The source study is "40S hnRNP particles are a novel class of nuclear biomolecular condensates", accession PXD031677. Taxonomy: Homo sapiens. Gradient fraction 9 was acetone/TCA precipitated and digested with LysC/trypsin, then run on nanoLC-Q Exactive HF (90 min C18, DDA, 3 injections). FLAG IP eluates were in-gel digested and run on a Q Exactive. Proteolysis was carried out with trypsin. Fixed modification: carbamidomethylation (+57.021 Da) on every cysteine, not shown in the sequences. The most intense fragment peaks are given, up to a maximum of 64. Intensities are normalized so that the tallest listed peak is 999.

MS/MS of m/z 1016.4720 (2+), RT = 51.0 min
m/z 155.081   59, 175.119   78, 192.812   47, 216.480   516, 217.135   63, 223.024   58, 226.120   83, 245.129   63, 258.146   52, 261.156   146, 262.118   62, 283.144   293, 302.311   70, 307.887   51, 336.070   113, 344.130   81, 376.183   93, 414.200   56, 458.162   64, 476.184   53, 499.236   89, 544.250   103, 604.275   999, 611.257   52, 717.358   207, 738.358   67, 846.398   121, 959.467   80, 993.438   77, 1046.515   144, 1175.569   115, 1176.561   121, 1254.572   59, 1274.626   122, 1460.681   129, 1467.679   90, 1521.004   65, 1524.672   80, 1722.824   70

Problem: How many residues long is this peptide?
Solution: Its length is 18 residues.

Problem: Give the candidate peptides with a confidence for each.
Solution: YFGGFGEVESIELPMDNK - 99%

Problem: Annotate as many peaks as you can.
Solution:
604.275 → y5
283.144 → a2
717.358 → y6
261.156 → y2
1046.515 → y9
1460.681 → y13
1274.626 → y11
846.398 → y7
1175.569 → y10
376.183 → y3
262.118 → int(FGG)
611.257 → b6-H2O

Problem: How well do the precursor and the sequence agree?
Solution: A theoretical m/z of 1016.4720 puts the error at 0.0 ppm.

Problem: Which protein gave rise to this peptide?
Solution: Heterogeneous nuclear ribonucleoprotein D0 (HNRNPD, Q14103), residues 201 to 218.